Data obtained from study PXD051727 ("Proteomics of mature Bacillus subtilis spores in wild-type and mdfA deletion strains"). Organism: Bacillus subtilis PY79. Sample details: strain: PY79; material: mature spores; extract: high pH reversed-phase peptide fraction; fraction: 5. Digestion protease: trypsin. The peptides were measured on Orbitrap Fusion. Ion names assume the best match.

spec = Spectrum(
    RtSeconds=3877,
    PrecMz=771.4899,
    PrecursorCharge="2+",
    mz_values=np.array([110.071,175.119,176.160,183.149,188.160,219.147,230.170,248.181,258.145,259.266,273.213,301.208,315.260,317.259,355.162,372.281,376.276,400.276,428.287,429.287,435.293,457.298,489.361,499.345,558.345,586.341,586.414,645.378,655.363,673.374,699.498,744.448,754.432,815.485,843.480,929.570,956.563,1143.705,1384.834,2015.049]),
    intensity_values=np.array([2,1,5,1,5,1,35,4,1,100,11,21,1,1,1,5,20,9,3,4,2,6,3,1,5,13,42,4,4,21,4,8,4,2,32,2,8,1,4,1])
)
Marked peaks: 376.28 = y1 +K[TMT6plex]; 489.36 = y2 +L; 586.41 = y3 +P; 699.50 = y4 +I; 301.21 = b1 +[TMT6plex]-A; 400.28 = b2 +V; 457.30 = b3 +G; 586.34 = b4 +E; 673.37 = b5 +S; 843.48 = b7 +VA; 956.56 = b8 +I; 655.36 = b5-H2O; 754.43 = b6-H2O; 273.21 = a1; 372.28 = a2; 558.35 = a4; 645.38 = a5; 815.49 = a7; 258.15 = int. SVA; 230.17 = whole tag
Top candidate: [TMT6plex]-AVGESVAIPLK[TMT6plex]
Confidence in the match: 99%
Mass error: +3.8 ppm; Intensity explained: 63%; Bond coverage: 9 of 10; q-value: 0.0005; Source protein: UDP-glucose 4-epimerase (galE, P55180); Precursor neutral mass: 1540.965 Da